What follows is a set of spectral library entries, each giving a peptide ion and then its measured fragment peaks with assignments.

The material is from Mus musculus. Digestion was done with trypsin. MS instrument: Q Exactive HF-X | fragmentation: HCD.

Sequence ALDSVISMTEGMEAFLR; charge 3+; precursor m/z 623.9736
129.1026:0.309, 136.0758:0.241, 157.1338:0.870 = a2,
173.1284:0.150 = int IS-CO, 175.1192:0.397 = y1, 185.1287:0.428 = b2,
201.1234:0.127 = int IS, 203.0665:0.086 = int DS, 203.1022:0.122 = int TE-CO,
231.0982:0.122 = int TE, 284.1247:0.322, 288.2031:0.166 = y2,
300.1554:0.186 = b3, 302.1390:0.179, 369.1732:0.175 = b4-H2O,
373.1720:0.083, 375.2008:0.109, 387.1825:0.113,
415.2158:0.091 = int LDSV, 435.2720:0.351 = y3, 458.2608:0.110 = a5,
468.2430:0.233 = b5-H2O, 486.2552:0.151 = b5, 496.2922:0.081,
506.3095:0.645 = y4, 555.2687:0.063, 573.2836:0.056,
586.3286:0.066, 599.3403:0.089 = b6, 617.3356:0.087 = y5-H2O,
635.3511:0.792 = y5, 637.3481:0.071, 668.3321:0.060,
746.3903:0.110, 758.4924:0.389, 766.3930:0.212 = y6,
805.4164:0.033, 823.4135:1.000 = y7, 859.4785:0.038,
928.5851:0.062, 929.6102:0.094, 934.4378:0.081 = y8-H2O,
946.5138:0.059, 952.4556:0.390 = y8, 1017.5364:0.049,
1035.5038:0.026, 1053.5057:0.333 = y9, 1086.5074:0.032 = b11-H2O,
1167.5293:0.033, 1184.5399:0.069 = y10, 1253.5596:0.082 = y11-H2O,
1255.5566:0.030, 1271.5802:0.214 = y11, 1384.6300:0.026,
1385.6561:0.035
Match probability: 0.99